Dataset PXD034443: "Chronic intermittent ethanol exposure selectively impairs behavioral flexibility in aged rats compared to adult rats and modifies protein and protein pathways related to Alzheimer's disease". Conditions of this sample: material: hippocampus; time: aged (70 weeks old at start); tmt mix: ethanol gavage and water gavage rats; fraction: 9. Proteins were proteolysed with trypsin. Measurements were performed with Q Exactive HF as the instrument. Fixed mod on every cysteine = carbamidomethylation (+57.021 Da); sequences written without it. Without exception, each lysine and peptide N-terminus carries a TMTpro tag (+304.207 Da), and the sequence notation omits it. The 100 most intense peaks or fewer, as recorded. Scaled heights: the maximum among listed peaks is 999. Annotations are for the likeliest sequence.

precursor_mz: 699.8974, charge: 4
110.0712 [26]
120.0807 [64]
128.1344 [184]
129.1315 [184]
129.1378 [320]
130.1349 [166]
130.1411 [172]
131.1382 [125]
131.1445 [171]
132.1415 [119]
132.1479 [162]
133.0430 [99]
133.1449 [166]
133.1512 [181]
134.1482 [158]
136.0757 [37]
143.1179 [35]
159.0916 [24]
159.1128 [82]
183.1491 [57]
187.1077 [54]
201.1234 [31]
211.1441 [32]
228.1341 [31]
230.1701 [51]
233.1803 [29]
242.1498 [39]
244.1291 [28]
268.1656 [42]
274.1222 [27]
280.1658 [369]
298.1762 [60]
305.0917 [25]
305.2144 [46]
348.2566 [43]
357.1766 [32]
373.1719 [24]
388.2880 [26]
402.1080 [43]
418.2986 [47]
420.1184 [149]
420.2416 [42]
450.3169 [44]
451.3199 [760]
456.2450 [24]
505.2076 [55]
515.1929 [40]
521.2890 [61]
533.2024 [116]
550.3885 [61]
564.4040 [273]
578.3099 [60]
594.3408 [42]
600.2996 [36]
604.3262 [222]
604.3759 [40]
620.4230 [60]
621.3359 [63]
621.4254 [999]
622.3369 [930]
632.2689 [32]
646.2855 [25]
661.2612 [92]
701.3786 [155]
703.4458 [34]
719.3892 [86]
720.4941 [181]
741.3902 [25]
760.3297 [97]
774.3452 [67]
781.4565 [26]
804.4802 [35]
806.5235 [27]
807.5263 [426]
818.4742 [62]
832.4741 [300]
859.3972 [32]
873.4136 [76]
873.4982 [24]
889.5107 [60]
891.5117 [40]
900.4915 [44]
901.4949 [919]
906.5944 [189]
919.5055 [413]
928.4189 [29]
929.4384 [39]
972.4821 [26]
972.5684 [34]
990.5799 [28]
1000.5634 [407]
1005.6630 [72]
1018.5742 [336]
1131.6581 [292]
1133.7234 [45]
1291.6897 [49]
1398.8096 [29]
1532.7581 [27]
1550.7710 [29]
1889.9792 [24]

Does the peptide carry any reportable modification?
No modifications to list.

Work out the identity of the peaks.
ion	m/z
tag reporter	128.1344
tag reporter	129.1315
tag reporter	129.1378
tag reporter	130.1349
tag reporter	130.1411
tag reporter	131.1382
tag reporter	131.1445
tag reporter	132.1415
tag reporter	132.1479
C(cam) immonium	133.0430
tag reporter	133.1449
tag reporter	133.1512
tag reporter	134.1482
int SV-CO	159.1128
int PL-CO	183.1491
int SV	187.1077
int LS	201.1234
int PL	211.1441
int QV	228.1341
int IQ	242.1498
int SVG	244.1291
int LC	274.1222
int PLS-H2O	280.1658
int PLS	298.1762
int CGS	305.0917
intact tag	305.2144
int DIQ	357.1766
int GSDI	373.1719
int CGSD	420.1184
b1+	420.2416
y1+	451.3199
int DIQV	456.2450
b2+	521.2890
y2+	564.4040
a3+	594.3408
b3-H2O+	604.3262
y3+	621.4254
b3+	622.3369
b4+	719.3892
y4+	720.4941
a5+	804.4802
y5+	807.5263
b5+	832.4741
a6+	891.5117
b6-H2O+	901.4949
y6+	906.5944
b6+	919.5055
a7+	990.5799
b7-H2O+	1000.5634
y7+	1005.6630
b7+	1018.5742
b8+	1131.6581
y8+	1133.7234
b9+	1291.6897
b12-H2O+	1532.7581
b12+	1550.7710

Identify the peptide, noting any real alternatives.
#1 DTTPLSVLCGSDIQVVSVGIK - almost certain, 99%

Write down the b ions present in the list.
b1, b2, b3, b4, b5, b6, b7, b8, b9 and b12.